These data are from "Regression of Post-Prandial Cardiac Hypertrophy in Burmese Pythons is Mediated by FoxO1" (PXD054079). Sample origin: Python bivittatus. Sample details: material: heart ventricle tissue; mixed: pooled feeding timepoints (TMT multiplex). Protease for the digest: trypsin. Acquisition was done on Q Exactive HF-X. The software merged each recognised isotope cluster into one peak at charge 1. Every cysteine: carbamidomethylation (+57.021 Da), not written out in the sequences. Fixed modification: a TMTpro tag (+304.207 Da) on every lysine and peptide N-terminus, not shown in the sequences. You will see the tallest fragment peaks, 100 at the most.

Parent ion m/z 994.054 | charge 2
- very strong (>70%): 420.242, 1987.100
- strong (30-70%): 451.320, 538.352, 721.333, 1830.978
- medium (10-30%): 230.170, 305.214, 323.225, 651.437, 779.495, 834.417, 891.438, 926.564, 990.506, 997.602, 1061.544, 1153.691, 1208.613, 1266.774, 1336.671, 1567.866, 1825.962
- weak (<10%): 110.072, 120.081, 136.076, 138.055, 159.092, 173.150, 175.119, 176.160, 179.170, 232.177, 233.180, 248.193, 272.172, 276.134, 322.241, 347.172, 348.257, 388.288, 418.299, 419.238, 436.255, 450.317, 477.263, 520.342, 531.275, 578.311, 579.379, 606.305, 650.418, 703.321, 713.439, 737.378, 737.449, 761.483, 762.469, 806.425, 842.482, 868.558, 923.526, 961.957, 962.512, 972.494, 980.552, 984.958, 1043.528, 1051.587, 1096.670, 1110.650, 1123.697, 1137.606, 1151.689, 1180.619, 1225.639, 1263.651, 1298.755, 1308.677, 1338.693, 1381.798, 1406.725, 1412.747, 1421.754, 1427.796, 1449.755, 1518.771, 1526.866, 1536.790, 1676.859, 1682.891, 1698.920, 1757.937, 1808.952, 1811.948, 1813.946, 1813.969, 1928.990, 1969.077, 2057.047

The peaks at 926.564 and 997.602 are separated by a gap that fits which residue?
Gap of 71.038 observed, consistent with residue mass 71.037 for alanine (A).

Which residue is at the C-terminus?
It is lysine (K).

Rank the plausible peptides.
N(deam)GEDLGVAFQISK (near certain, 99%)

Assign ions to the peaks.
ion	m/z
immonium F	120.081
internal-FQ	276.134
tag ion	305.214
internal-AFQ	347.172
b1	420.242
y1	451.320
b2	477.263
y2-H2O	520.342
y2	538.352
a3	578.311
b3	606.305
y3	651.437
b4-H2O	703.321
b4	721.333
y4-H2O	761.483
y4-NH3	762.469
y4	779.495
a5	806.425
b5	834.417
b6	891.438
y5	926.564
a7	962.512
b7-H2O	972.494
b7	990.506
y6	997.602
b8-H2O	1043.528
b8	1061.544
y7	1096.670
y8	1153.691
a9	1180.619
b9	1208.613
y9	1266.774
a10	1308.677
b10	1336.671
y10	1381.798
a11	1421.754
b11	1449.755
b12-H2O	1518.771
b12	1536.790
y12	1567.866
parent	1987.100